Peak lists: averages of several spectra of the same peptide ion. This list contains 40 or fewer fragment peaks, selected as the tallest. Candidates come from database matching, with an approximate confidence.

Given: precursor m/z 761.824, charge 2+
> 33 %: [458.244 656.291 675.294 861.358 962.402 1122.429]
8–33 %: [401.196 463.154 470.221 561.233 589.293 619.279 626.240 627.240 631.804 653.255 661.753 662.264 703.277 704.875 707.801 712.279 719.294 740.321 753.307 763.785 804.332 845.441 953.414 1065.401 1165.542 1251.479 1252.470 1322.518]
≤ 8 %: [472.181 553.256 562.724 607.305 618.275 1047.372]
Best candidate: VTAEC(cam)TGEGC(cam)PWR
Certainty: firm
Modified residues: carbamidomethylation on C5 and carbamidomethylation on C10; Elemental formula: C62H95N19O22S2; Calculated mass: 1521.6340 Da; Intensity explained: 61%; Order taken from the database: P11-R13
Annotated peaks: 458.244 = y3+, 618.275 = y4+, 675.294 = y5+, 804.332 = y6+, 861.358 = y7+, 962.402 = y8+, 1122.429 = y9+, 1251.479 = y10+, 626.240 = y10++, 1322.518 = y11+, 661.753 = y11++, 712.279 = y12++, 401.196 = b4+, 561.233 = b5+, 662.264 = b6+, 719.294 = b7+, 1065.401 = b10+, 653.255 = y11-NH3++, 703.277 = y12-H2O++, 1047.372 = b10-H2O+, 753.307 = precursor-NH3++, 1252.470 = y10+ isotope

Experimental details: This one is from Zea mays. How were the ions fragmented? By CID.